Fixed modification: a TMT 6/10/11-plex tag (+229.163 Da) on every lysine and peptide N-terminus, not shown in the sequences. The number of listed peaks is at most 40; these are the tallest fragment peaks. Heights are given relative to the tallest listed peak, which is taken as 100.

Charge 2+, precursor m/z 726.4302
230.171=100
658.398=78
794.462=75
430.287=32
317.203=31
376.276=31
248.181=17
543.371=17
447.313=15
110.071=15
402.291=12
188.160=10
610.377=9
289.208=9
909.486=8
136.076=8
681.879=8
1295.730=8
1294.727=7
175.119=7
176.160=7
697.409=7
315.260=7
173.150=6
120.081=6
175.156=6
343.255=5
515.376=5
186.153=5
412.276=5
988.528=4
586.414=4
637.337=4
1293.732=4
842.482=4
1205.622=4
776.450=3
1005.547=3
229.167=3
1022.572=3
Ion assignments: 376.276 y1 +K; 447.313 y2 +A; 610.377 y3 +Y; 697.409 y4 +S; 794.462 y5 +P; 909.486 y6 +D; 1022.572 y7 +L; 317.203 b1 +S; 430.287 b2 +L; 543.371 b3 +L; 658.398 b4 +D; 842.482 b6 +PS; 1005.547 b7 +Y; 776.450 y5-H2O; 412.276 b2-H2O; 289.208 a1; 402.291 a2; 515.376 a3; 136.076 imm. Y; 230.171 whole tag
Possible sequences:
- SLLDPSYAK [firm]
Modified residues: only the fixed ones | Elemental formula: C61[13C]8H112N12[15N]2O19 | Precursor error: +1.5 ppm | Cleavages seen: 8 of 8 | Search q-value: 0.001 | Organism: Homo sapiens | Peptide ends: one end was not made by the enzyme | Order taken from the database: none

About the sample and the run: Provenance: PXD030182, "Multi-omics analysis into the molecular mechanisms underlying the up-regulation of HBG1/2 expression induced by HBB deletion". Biological source: Homo sapiens. Recorded for this sample: strain: HUDEP2; material: cells; mixed conditions: wild type and HBB knockout. Proteolytic enzyme: trypsin. The mass spectrometer used was LTQ Orbitrap, with HCD as the fragmentation method.